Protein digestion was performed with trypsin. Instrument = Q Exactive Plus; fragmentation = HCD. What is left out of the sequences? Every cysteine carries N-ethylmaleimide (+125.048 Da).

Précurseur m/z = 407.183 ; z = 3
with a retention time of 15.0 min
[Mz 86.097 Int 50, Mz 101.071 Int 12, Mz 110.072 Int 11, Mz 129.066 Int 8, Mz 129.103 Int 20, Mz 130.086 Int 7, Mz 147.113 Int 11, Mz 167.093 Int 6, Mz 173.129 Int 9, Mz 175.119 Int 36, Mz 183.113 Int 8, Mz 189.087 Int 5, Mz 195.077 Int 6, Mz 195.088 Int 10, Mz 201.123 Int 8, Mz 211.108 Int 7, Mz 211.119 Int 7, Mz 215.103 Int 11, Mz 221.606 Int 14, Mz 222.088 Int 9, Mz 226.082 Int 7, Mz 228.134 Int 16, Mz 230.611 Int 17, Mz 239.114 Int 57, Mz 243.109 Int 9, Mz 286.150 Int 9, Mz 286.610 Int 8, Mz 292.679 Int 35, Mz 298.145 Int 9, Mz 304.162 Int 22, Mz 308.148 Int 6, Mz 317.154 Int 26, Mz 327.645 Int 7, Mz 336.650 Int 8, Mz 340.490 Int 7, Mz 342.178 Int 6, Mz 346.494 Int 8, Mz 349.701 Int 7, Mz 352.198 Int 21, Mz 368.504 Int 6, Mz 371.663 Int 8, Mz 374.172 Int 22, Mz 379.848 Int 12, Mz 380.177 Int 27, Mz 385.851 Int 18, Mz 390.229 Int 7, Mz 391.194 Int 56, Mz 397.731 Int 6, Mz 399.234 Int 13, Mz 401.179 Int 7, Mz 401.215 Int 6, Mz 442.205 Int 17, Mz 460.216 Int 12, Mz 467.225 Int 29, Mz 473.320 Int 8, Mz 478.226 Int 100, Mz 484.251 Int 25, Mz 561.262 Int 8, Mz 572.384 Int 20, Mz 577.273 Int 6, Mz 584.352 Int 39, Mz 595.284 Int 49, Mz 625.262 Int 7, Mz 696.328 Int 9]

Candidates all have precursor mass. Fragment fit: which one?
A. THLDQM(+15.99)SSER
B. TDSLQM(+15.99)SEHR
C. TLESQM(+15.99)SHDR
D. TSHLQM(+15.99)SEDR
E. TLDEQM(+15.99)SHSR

Candidate A. In terms of matched b and y ions, the counts are 11 for A, 1 for B, 1 for C, 3 for D and 1 for E.

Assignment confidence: very strong
Assigned peaks: 86.097 is imm L/I, 101.071 is imm Q, 110.072 is imm H, 175.119 is y1, 211.119 is a2, 230.611 is y4-H2O(2+), 239.114 is b2, 286.150 is y2-H2O, 298.145 is b5(2+), 304.162 is y2, 352.198 is b3, 371.663 is b6(2+), 385.851 is p-CH4SO(3+), 391.194 is y3, 401.179 is p-H2O(3+), 460.216 is y4-H2O, 467.225 is b4, 478.226 is y4, 561.262 is y5-CH4SO, 577.273 is b5-H2O, 595.284 is b5, 625.262 is y5